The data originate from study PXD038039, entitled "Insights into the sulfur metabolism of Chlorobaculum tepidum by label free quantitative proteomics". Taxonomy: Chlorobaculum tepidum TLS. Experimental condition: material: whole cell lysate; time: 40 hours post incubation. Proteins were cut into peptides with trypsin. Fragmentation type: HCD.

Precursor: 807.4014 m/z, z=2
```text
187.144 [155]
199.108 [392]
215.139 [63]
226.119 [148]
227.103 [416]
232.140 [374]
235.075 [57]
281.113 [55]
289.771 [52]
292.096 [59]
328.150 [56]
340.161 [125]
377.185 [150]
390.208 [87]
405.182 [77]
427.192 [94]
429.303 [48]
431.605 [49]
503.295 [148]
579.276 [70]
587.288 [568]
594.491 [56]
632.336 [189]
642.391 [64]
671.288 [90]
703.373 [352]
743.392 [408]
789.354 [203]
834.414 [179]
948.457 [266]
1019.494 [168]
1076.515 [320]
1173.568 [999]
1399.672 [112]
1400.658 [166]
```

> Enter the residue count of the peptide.
Peptide length = 15 residues.

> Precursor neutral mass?
Multiplying (m/z − 1.00728) by 2 gives a neutral mass of 1612.788 Da.

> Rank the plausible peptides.
ITPEPGANMAELQSR (confidence 0.99)

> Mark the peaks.
390.208: y3, 503.295: y4, 632.336: y5, 703.373: y6, 834.414: y7, 948.457: y8, 1019.494: y9, 1076.515: y10, 1173.568: y11, 587.288: y11++, 1399.672: y13, 215.139: b2, 187.144: a2, 199.108: int. TP, 226.119: int. PGA, 227.103: int. PE, 328.150: int. TPE, 340.161: int. PGAN

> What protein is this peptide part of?
S-adenosylmethionine synthase, archaeal-type (CT0540, Q8KEZ2), residues 363 to 377.

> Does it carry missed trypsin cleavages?
None present.

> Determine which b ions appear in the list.
b2.

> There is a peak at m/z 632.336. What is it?
Assignment for m/z 632.336: y5, i.e. the last 5 residues (ELQSR), charge 1+.